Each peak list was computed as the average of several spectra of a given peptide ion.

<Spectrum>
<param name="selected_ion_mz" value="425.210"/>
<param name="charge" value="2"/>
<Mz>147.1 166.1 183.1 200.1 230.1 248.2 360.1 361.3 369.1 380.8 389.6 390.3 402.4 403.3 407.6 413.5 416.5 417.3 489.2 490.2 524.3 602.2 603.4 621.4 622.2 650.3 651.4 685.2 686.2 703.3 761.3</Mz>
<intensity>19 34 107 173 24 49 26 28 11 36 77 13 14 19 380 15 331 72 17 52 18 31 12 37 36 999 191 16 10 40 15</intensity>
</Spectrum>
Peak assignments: 650.3 -> y5+, 416.5 -> prec-H2O++, 651.4 -> y5+ M+1, 200.1 -> b2+, 183.1 -> b2-NH3+, 389.6 -> y6++, 490.2 -> y4+, 248.2 -> y2+, 703.3 -> b6+, 380.8 -> y6-H2O++, 602.2 -> b5+, 361.3 -> y3+, 360.1 -> b3+, 230.1 -> y2-H2O+, 147.1 -> y1+, 489.2 -> b4+
Proposed sequence: AQC[+57.0215]EITK, very high
Theoretical neutral mass: 848.4062 Da; Explained intensity: 76%; Protein match: Heat shock protein 70 homolog C57A7.12 (SPAC57A7.12, P87142); Taxon: Schizosaccharomyces pombe

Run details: In terms of species, the sample is from Schizosaccharomyces pombe. Peptide fragmentation: CID. The fragment scans are low resolution (about ±0.5 m/z).